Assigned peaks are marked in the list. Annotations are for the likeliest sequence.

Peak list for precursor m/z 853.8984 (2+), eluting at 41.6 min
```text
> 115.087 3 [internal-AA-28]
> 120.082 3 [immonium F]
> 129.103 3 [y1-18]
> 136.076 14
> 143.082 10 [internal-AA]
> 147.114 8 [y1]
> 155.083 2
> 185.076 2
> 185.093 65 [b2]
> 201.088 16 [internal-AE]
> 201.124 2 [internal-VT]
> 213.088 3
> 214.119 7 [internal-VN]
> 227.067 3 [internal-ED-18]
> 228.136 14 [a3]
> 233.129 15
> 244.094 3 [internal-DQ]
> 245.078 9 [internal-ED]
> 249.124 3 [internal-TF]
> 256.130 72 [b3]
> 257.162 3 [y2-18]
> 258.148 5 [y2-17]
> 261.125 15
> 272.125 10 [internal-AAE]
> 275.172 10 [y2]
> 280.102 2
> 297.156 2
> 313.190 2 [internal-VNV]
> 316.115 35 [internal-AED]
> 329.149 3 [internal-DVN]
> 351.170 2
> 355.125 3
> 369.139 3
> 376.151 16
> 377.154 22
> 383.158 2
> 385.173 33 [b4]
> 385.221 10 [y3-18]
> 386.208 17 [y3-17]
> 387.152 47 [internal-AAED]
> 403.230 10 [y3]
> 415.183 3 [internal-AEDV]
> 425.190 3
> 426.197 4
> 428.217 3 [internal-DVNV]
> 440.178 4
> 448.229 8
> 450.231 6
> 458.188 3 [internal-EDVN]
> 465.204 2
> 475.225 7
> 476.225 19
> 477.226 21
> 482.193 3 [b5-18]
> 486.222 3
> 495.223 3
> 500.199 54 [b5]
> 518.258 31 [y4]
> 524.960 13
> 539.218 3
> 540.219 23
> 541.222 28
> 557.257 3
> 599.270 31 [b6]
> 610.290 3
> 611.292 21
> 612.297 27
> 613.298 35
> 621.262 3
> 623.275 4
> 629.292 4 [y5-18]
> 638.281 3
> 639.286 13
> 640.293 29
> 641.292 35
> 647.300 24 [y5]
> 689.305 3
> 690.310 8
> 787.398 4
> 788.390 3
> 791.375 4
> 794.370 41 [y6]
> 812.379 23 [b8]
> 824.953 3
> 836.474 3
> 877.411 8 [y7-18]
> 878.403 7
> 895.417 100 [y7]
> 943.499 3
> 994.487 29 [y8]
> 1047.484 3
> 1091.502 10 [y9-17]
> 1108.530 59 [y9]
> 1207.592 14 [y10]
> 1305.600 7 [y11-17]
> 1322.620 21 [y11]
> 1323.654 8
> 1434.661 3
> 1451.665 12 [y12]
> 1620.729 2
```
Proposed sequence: [+42.0106]-AAAEDVNVTFEDQQK
Confidence: near certain
Molecular formula: C72H111N19O29
Error: +1.6 ppm
Explained intensity: 65%
Cleavages seen: 13 of 14
Organism: Homo sapiens
Observed mass: 1705.782 Da

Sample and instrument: Sample organism: Homo sapiens. Proteolytic enzyme: trypsin. Precursor fragmentation: HCD.